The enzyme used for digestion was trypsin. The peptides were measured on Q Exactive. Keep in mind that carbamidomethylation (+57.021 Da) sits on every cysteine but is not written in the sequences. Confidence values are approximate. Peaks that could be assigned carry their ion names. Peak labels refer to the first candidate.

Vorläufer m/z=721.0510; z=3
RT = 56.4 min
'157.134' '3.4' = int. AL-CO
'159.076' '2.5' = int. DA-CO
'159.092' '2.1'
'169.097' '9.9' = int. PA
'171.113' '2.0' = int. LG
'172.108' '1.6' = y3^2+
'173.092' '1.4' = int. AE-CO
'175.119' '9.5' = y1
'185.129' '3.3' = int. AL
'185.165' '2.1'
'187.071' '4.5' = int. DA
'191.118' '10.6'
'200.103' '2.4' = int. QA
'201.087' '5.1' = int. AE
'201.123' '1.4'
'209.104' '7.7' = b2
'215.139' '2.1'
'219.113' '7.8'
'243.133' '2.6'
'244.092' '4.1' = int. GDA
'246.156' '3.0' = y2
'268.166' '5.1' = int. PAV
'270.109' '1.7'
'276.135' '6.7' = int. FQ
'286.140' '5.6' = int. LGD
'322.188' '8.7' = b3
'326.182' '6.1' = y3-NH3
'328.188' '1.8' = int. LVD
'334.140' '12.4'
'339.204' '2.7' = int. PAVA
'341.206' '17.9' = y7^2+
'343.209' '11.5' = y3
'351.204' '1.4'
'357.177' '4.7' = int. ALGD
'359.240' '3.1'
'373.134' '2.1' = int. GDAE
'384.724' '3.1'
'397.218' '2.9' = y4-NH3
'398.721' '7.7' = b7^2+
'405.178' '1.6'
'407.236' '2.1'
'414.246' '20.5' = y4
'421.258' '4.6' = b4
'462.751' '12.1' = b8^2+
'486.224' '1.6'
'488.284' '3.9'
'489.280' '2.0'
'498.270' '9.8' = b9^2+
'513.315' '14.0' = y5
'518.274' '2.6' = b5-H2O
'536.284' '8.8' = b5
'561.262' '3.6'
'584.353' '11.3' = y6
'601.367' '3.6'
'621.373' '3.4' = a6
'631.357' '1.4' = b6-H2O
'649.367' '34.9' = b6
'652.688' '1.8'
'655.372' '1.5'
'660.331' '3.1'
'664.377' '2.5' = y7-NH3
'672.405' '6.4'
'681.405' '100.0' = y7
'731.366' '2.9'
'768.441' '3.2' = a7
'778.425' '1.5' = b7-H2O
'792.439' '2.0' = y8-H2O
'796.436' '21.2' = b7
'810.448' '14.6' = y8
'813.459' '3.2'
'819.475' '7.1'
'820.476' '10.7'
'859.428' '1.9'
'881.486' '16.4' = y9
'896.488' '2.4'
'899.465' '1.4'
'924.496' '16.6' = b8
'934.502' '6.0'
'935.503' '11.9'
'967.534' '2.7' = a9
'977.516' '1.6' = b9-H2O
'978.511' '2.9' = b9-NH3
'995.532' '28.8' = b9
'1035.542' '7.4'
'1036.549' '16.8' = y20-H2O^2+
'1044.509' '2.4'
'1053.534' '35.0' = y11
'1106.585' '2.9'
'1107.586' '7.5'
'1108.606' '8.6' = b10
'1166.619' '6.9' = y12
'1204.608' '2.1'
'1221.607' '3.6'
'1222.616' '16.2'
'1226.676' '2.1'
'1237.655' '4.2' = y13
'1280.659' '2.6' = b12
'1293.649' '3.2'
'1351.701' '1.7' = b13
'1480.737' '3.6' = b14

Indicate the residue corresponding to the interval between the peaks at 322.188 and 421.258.
Here the gap is 99.070, a match for valine (V) with its residue mass of 99.068.

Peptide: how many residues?
21 residues long.

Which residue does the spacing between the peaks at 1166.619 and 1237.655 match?
The observed gap, 71.036, agrees with the residue mass of alanine (A), 71.037.

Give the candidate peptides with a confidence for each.
AHLVDLFQALGDAEPAVAPAR (99%)